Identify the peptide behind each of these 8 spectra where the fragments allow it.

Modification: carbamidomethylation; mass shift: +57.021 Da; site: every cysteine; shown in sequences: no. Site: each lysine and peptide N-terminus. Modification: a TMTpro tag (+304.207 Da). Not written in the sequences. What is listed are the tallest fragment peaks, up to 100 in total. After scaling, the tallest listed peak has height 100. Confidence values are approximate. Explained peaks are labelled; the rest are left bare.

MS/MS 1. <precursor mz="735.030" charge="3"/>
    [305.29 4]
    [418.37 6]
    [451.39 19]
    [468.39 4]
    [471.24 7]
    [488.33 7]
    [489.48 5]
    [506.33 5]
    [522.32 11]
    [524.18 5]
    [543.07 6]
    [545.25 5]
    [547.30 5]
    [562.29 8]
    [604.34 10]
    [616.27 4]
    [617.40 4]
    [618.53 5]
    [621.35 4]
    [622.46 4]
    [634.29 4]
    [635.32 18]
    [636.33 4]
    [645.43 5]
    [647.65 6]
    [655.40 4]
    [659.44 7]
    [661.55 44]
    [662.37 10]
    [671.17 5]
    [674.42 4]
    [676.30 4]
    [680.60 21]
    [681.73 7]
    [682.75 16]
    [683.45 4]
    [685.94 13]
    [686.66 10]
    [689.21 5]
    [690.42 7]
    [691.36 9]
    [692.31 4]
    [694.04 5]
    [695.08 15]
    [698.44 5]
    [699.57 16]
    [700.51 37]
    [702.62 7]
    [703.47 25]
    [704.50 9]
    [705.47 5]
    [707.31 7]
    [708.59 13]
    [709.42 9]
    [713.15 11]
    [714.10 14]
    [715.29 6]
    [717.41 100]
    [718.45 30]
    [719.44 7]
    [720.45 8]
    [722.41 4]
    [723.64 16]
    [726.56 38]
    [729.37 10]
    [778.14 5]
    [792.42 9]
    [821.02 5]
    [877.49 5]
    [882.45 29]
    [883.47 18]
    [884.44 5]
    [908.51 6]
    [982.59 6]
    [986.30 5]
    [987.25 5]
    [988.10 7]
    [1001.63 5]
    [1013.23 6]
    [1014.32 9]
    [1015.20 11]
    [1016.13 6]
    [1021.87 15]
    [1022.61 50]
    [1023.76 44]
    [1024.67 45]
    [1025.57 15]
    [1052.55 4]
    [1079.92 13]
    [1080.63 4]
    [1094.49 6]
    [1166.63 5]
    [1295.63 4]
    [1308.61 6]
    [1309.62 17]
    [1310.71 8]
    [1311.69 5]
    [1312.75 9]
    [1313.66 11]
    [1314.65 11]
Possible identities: not identified

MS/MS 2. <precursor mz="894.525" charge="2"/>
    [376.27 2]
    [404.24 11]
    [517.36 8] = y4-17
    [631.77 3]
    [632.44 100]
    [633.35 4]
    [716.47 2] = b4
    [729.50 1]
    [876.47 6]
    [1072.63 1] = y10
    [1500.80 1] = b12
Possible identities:
1. LQGLPIVAGTMDIR | 0.60

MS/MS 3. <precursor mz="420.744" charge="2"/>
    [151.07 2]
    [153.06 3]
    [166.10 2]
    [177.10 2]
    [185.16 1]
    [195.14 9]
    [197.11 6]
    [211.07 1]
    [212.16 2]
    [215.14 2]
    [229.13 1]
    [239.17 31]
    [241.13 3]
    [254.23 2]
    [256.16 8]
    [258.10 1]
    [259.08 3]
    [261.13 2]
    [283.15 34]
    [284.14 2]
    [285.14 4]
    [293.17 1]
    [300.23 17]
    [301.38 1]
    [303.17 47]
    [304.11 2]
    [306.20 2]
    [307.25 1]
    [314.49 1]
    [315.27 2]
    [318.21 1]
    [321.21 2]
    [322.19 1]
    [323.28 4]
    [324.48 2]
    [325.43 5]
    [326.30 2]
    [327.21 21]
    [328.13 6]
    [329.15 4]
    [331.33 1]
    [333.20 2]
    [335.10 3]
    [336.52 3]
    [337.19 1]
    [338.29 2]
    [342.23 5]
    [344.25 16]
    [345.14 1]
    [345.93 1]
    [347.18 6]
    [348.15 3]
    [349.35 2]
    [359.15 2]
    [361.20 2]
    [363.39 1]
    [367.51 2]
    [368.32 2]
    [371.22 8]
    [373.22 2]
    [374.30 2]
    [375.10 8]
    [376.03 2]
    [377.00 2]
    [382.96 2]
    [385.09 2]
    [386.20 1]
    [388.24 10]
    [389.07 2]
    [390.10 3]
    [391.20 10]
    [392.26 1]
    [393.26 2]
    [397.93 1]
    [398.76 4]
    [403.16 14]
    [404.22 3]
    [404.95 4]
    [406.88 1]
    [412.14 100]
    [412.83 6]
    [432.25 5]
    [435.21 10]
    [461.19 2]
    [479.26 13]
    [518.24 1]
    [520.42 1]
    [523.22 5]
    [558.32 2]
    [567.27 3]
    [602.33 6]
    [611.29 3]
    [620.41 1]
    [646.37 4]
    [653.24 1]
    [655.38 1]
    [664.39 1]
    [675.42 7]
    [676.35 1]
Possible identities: no peptide assigned

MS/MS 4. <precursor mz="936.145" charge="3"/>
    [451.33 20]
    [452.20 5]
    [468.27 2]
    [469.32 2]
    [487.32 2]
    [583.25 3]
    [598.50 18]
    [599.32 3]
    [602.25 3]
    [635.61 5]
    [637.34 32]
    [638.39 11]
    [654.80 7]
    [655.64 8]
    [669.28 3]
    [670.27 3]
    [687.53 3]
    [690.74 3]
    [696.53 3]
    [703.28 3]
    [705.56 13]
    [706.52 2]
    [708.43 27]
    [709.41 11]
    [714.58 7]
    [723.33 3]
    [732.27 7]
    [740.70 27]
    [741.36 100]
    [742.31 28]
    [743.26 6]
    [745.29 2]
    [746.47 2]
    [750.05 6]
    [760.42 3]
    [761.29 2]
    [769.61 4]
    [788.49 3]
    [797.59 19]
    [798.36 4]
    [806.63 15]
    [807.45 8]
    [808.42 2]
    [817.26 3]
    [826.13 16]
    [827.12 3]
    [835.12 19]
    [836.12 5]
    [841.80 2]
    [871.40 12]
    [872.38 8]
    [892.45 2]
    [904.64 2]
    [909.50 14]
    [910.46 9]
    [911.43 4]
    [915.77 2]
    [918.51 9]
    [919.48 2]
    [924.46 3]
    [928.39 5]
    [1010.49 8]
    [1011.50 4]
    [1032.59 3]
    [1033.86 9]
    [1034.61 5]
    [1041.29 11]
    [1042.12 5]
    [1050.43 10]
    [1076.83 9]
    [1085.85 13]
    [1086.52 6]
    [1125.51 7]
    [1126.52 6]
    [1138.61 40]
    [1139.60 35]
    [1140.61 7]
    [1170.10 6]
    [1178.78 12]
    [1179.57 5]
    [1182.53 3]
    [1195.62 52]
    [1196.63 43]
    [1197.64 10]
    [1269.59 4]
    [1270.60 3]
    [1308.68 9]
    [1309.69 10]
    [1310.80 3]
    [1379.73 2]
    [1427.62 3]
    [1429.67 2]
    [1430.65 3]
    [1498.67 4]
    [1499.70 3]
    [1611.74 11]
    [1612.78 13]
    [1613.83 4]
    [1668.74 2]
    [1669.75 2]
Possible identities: unidentified

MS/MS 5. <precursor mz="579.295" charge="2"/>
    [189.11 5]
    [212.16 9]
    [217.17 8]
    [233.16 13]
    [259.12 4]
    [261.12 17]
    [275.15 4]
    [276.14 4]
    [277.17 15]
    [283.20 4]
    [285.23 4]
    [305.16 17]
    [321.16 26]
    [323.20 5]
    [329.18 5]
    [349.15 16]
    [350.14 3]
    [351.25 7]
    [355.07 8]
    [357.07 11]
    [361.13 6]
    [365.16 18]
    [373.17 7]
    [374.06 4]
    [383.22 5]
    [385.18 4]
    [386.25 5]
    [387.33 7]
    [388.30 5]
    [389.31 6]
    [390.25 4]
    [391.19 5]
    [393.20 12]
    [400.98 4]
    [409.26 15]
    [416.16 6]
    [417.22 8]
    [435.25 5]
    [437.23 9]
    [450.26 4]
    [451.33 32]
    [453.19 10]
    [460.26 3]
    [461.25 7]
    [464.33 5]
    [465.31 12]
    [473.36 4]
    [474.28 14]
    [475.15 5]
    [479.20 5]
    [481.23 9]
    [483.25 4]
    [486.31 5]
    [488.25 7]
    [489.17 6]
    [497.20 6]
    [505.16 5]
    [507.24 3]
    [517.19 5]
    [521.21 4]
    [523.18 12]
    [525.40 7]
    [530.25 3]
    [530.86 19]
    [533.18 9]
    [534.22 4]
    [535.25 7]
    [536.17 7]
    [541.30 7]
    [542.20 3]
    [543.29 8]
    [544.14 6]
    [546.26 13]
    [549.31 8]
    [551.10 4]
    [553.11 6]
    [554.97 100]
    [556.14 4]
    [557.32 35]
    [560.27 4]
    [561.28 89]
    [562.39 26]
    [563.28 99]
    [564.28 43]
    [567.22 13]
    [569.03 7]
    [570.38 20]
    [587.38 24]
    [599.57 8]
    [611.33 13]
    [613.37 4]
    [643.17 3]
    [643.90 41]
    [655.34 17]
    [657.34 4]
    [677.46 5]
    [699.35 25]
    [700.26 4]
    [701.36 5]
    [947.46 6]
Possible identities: none found

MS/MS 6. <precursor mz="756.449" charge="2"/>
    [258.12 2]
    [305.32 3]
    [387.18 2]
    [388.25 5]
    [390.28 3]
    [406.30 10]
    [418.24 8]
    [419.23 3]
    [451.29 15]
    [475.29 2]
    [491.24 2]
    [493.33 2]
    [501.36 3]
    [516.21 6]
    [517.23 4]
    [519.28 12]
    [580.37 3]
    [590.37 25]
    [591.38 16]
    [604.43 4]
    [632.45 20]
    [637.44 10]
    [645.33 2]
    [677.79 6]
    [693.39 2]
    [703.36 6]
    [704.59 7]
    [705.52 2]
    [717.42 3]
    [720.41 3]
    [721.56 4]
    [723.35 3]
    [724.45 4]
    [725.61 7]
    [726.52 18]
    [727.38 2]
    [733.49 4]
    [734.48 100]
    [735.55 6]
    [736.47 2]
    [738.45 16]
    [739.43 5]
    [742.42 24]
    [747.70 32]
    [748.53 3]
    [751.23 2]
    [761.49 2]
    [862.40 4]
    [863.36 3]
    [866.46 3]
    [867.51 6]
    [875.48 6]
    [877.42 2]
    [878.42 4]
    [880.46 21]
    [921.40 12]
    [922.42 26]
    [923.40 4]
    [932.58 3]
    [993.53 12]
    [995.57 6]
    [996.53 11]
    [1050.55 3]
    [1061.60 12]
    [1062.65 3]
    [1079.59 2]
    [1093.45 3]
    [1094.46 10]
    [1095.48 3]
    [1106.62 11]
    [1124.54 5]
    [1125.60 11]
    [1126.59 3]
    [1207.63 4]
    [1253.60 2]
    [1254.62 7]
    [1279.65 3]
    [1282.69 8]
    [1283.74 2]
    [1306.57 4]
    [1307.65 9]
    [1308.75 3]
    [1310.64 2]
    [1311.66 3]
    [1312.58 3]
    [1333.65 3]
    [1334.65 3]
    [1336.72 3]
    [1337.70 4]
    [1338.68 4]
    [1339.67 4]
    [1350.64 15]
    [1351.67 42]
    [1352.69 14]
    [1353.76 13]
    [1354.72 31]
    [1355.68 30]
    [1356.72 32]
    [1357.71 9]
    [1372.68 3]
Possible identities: no peptide assigned

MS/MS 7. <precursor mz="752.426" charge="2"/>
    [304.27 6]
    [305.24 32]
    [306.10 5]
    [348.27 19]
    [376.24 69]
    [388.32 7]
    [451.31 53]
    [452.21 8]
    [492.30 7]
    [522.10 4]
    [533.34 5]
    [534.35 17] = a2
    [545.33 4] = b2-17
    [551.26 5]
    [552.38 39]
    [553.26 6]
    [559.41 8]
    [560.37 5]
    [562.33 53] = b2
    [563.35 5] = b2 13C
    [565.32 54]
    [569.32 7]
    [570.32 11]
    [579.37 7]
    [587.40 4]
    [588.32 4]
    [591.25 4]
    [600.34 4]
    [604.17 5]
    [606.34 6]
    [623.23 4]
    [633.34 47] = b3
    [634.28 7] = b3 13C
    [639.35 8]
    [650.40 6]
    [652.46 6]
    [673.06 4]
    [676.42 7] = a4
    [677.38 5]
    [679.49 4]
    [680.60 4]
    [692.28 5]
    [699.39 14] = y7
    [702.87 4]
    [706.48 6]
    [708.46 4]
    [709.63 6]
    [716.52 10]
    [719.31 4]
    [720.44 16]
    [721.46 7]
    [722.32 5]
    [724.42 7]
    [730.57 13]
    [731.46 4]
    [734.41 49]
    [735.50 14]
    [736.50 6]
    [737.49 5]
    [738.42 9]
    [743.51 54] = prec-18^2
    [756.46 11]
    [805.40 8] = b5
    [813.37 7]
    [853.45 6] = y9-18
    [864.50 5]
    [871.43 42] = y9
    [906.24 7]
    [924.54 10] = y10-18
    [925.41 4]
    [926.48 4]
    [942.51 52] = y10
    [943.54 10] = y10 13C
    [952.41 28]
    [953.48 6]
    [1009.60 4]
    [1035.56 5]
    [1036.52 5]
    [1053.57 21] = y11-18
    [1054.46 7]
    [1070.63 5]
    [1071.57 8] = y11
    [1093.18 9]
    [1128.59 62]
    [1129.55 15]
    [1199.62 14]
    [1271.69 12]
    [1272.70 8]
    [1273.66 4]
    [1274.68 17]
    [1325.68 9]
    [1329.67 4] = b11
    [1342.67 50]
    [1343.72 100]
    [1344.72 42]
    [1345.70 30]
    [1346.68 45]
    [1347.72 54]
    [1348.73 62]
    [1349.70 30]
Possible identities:
1. QEAATTVPGLGR | 0.65

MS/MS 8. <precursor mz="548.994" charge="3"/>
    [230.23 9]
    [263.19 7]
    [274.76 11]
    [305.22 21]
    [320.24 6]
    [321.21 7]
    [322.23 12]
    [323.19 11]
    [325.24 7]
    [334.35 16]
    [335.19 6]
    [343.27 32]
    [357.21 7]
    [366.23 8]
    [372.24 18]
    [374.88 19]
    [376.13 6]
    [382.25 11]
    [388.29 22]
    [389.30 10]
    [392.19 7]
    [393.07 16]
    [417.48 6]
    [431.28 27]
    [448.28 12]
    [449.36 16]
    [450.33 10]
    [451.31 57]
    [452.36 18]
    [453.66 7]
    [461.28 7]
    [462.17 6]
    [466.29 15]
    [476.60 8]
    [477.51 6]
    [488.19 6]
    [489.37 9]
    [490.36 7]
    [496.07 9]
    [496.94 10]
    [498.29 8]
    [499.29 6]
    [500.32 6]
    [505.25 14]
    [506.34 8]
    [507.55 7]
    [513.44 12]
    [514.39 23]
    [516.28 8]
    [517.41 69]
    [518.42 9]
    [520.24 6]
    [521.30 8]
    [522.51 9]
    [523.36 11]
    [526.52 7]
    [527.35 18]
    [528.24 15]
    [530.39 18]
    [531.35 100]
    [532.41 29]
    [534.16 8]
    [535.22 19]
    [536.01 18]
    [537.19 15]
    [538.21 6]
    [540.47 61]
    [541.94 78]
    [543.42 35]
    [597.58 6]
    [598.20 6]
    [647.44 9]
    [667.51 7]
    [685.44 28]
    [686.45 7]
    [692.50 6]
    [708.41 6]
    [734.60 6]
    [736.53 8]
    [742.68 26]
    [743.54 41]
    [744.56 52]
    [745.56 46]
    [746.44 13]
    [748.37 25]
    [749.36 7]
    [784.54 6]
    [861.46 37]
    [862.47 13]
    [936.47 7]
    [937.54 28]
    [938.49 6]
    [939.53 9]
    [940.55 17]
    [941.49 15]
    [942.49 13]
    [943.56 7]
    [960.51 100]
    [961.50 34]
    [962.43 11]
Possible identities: no confident match

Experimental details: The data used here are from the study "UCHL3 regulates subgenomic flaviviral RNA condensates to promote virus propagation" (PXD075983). Organism: Homo sapiens. Experimental condition: strain: HEK293; material: streptavidin pulldown of cell lysate; extract: biotinylated proteins (BASU proximity labelling, streptavidin enrichment); mixed conditions: ZIKV sfRNA-BoxB or control RNA motif, Zika virus or mock infection. Digestion enzyme: trypsin. Instrument: Q Exactive HF (fragmentation by CID). Fragment tolerance: 0.5 m/z.